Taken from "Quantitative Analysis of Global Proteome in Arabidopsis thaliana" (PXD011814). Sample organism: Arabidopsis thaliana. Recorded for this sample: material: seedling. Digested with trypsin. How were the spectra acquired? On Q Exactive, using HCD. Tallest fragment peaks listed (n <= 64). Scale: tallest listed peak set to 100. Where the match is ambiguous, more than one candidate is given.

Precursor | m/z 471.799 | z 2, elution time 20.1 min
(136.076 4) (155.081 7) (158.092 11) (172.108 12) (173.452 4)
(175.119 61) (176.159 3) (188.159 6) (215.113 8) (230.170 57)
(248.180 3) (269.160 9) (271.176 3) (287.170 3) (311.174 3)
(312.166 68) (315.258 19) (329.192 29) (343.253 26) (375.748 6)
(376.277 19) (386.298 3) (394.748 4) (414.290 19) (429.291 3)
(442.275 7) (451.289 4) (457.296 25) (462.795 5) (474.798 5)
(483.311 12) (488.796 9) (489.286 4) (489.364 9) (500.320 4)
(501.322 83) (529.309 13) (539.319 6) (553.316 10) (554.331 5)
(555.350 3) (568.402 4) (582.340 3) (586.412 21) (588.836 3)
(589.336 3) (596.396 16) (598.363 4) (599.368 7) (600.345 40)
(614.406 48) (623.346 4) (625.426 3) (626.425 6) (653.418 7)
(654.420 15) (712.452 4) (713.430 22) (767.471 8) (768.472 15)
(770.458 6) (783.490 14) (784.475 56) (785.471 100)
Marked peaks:
| m/z | ion |
|---|---|
| 175.119 | y1 +R |
| 329.192 | y3 +PG |
| 442.275 | y4 +I |
| 529.309 | y5 +S |
| 600.345 | y6 +A |
| 343.253 | b1 +[TMT6plex]-L |
| 414.290 | b2 +A |
| 501.322 | b3 +S |
| 614.406 | b4 +I |
| 158.092 | y1-NH3 |
| 215.113 | y2-NH3 |
| 312.166 | y3-NH3 |
| 582.340 | y6-H2O |
| 483.311 | b3-H2O |
| 596.396 | b4-H2O |
| 315.258 | a1 |
| 386.298 | a2 |
| 586.412 | a4 |
| 462.795 | precursor-H2O 2+ |
| 155.081 | int PG |
| 230.170 | cleaved tag |
Suggested sequence: [TMT6plex]-LASIPGR (0.50) / [TMT6plex]-LASLPGR (0.50)
Measured neutral mass: 941.583 Da